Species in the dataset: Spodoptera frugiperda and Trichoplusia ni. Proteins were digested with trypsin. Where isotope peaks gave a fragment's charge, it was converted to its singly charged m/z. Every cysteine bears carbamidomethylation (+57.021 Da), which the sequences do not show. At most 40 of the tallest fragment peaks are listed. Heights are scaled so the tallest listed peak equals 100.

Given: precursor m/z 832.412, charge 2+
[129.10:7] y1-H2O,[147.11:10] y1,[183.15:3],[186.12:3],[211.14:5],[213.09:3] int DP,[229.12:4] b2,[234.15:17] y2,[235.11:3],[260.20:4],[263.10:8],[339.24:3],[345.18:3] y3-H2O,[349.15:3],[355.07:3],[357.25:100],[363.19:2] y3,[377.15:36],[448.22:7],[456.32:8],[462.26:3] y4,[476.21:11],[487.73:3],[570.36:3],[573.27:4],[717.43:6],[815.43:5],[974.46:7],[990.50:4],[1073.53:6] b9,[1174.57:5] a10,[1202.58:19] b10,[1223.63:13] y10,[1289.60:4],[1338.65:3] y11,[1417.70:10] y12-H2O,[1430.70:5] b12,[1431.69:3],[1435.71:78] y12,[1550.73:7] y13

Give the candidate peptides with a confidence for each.
LDPDSELRFEVESK (99%)